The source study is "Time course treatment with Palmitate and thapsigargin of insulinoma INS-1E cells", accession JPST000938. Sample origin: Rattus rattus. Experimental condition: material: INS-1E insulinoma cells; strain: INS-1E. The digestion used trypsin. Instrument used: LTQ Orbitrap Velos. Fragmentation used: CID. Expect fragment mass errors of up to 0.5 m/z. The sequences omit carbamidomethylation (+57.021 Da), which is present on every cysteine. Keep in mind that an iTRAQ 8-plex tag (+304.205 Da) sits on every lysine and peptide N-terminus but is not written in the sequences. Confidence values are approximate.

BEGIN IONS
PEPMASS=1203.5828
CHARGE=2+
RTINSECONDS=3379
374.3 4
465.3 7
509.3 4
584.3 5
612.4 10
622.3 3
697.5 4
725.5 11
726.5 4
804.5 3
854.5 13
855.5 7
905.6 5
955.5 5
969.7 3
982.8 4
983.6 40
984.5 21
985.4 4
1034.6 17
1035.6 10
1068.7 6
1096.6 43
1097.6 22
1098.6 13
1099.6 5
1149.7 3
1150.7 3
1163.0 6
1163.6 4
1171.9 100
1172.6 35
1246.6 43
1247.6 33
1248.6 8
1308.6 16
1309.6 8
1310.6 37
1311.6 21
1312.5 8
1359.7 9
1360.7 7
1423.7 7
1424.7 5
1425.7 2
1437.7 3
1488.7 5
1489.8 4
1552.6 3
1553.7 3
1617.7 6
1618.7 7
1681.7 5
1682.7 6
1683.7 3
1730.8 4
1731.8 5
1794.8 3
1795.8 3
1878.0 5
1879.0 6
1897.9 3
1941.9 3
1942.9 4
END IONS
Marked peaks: y4 509.3 | y5 +I 622.3 | y8 +TM(ox)V 969.7 | y9 +E 1098.6 | y11 +PD 1310.6 | y12 +I 1423.7 | y15 +IEE 1794.8 | y16 +F 1941.9 | b1 +C 465.3 | b2 +F 612.4 | b3 +I 725.5 | b4 +E 854.5 | b5 +E 983.6 | b6 +I 1096.6 | b8 +PD 1308.6 | b9 +E 1437.7 | b13 1897.9 | a2 584.3 | a3 697.5 | a5 955.5 | a6 1068.7 | b3 iso1 726.5 | b4 iso1 855.5 | b5 iso1 984.5 | b6 iso1 1097.6 | y9 iso1 1099.6 | b8 iso1 1309.6 | y11 iso1 1311.6 | y12 iso1 1424.7 | y15 iso1 1795.8 | y16 iso1 1942.9
Best match: CFIEEIPDETM(ox)VIGNYR (prob. 99%)
Modified residues: oxidation on M11 | Formula: C98[13C]7H164N25[15N]O34S2 | Explained intensity: 48% | Backbone bonds with an ion: 10 of 16 | Measured neutral mass: 2405.151 Da